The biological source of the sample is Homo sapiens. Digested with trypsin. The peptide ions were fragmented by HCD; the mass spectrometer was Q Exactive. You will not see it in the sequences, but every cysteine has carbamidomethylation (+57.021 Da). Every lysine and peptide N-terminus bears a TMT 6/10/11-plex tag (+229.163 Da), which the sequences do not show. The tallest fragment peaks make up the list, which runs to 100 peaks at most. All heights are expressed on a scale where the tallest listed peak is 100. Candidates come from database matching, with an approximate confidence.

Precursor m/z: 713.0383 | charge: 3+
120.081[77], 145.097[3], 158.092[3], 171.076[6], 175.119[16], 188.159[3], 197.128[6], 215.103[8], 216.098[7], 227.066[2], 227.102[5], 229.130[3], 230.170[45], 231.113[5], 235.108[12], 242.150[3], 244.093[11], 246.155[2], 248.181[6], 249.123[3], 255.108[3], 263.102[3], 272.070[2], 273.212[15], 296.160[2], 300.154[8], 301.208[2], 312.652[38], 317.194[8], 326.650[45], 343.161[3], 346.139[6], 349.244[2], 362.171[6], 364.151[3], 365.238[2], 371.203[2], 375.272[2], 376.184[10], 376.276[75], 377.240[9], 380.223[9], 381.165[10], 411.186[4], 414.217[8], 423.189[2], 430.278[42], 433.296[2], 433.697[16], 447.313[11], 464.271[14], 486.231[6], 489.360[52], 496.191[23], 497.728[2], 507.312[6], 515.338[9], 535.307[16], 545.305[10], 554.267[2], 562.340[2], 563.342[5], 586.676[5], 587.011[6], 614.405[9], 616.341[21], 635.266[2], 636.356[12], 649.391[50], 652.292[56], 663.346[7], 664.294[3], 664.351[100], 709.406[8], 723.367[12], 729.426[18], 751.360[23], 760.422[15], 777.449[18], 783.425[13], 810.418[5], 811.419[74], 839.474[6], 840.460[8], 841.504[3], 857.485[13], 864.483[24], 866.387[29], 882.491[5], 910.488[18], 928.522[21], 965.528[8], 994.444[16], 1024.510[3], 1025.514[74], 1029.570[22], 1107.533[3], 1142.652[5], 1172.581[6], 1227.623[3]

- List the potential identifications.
  FSAEFVDFTSQCLK (confidence 99%)

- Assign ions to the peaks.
  664.351 b_4 | 120.081 immonium F | 376.276 y_1 | 1025.514 b_7 | 811.419 b_5 | 489.360 y_2 | 649.391 y_3 | 230.170 intact tag | 864.483 y_5 | 910.488 b_6 | 777.449 y_4 | 535.307 b_3 | 760.422 y_4-NH3 | 464.271 b_2 | 783.425 a_5 | 235.108 internal DF-CO | 636.356 a_4 | 376.184 internal EFV | 377.240 b_1 | 215.103 internal VD | 965.528 y_6 | 216.098 internal SQ | 1172.581 b_8 | 362.171 internal FVD | 507.312 a_3 | 346.139 internal DFT-H2O | 231.113 internal FT-H2O | 882.491 a_6 | 249.123 internal FT | 364.151 internal DFT | 1227.623 y_8 | 263.102 internal DF | 349.244 a_1

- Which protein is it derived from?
  Dual specificity mitogen-activated protein kinase kinase 6 (MAP2K6, P52564), residues 283 to 296.

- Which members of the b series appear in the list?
  b1, b2, b3, b4, b5, b6, b7 and b8.

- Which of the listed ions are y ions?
  y1, y2, y3, y4, y5, y6 and y8.

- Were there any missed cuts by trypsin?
  Zero.